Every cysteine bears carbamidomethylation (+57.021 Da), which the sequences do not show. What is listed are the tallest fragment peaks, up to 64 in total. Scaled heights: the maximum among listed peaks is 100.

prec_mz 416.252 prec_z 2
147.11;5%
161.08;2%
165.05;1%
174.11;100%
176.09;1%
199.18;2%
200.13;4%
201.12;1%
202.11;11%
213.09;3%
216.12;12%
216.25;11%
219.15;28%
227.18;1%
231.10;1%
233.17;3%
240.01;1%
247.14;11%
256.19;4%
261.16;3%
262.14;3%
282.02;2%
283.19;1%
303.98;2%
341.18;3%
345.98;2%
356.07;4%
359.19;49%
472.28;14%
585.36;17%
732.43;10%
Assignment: VFILPDK
Chance of being right: 99%
Other contenders: none
Modifications: none | Monoisotopic mass: 830.4902 Da | Intensity explained: 49% | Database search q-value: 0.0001
Explained peaks:
147.11;5% <y1>
161.08;2% <n/a>
165.05;1% <n/a>
174.11;100% <n/a>
176.09;1% <n/a>
199.18;2% <int(IL-CO)>
200.13;4% <n/a>
201.12;1% <n/a>
202.11;11% <n/a>
213.09;3% <int(PD)>
216.12;12% <n/a>
216.25;11% <n/a>
219.15;28% <a2>
227.18;1% <int(IL)>
231.10;1% <n/a>
233.17;3% <int(FI-CO)>
240.01;1% <n/a>
247.14;11% <b2>
256.19;4% <n/a>
261.16;3% <int(FI)>
262.14;3% <y2>
282.02;2% <n/a>
283.19;1% <n/a>
303.98;2% <n/a>
341.18;3% <y3-H2O>
345.98;2% <n/a>
356.07;4% <n/a>
359.19;49% <y3>
472.28;14% <y4>
585.36;17% <y5>
732.43;10% <y6>

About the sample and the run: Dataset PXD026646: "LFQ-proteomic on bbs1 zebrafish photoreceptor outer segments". Sample origin: Danio rerio. Sample conditions: material: photoreceptor outer segments (retina); genotype: bbs1 knockout; time: adult, 5 months; extract: sucrose gradient enriched outer segments. Digestion enzyme: trypsin. Acquisition: HCD on Q Exactive HF.